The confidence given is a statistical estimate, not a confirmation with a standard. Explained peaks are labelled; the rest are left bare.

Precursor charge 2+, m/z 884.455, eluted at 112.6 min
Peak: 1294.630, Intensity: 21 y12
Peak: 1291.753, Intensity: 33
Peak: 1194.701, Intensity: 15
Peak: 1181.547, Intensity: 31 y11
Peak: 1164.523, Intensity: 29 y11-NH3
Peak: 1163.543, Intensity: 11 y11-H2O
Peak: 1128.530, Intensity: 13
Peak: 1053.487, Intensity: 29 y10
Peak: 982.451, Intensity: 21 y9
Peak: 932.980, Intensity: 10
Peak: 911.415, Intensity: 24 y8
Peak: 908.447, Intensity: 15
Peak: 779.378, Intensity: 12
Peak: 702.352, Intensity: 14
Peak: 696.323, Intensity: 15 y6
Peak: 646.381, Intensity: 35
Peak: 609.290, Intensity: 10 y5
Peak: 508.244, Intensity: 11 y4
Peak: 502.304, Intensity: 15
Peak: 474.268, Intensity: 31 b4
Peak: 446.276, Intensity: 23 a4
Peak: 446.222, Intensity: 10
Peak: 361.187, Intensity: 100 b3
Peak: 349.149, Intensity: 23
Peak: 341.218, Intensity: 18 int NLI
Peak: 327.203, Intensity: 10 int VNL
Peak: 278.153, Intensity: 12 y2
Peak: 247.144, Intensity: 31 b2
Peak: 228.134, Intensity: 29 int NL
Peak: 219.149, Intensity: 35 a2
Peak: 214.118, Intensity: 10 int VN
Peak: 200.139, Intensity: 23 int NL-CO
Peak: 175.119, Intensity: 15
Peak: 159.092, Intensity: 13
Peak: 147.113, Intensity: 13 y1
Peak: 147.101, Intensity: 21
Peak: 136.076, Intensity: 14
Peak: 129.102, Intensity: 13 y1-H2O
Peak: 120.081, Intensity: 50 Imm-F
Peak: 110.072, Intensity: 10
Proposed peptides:
1) FVNLIQAASQSTTEMK 0.99
Mods: none
Molecular formula: C76H126N20O26S
Theoretical neutral mass: 1766.8873 Da
Intensity explained: 69%
Bond coverage: 12 of 15
Taxon: Chlamydomonas reinhardtii
Neutral mass: 1766.895 Da
Stretches of unproven order: F1-V2, S9-Q10, T13-E14

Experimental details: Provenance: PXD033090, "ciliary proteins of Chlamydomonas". The sample derives from Chlamydomonas reinhardtii. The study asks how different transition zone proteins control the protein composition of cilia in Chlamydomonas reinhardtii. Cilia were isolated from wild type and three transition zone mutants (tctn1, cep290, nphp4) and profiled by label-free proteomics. Proteins were digested with trypsin. For these measurements the instrument was Q Exactive HF and fragmentation was done by HCD.